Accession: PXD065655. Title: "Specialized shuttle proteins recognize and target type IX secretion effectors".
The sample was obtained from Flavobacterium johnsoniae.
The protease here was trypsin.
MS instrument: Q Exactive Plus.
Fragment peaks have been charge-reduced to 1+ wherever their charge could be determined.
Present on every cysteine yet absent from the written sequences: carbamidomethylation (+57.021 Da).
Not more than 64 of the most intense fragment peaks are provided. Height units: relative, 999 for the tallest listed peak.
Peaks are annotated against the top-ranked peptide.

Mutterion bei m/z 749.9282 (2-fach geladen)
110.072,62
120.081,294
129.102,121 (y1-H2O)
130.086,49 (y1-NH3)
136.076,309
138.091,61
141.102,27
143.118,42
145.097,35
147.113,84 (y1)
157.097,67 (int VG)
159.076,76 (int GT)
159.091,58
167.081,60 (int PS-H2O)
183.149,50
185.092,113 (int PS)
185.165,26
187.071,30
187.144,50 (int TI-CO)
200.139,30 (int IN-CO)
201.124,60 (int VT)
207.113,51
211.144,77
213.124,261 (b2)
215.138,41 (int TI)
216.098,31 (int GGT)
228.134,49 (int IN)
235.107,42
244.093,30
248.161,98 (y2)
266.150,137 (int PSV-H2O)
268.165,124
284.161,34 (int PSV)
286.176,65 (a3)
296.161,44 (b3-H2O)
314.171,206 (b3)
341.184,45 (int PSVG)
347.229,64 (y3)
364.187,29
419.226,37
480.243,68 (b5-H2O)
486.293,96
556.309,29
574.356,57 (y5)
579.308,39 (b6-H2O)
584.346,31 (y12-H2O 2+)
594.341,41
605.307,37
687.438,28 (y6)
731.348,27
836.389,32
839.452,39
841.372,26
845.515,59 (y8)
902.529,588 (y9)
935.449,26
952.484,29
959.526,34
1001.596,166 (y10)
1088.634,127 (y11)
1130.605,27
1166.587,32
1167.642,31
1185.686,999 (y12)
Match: [+27.9949]-LATPSVGGTINIVTK
Confidence: 85%
PTMs: formylation on the N-terminus | Formula: C66H115N17O22 | Matched intensity: 68% | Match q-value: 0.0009 | Observed mass: 1497.842 Da | Residues the ladder does not order: L1-A2, G8-T9, N11-I12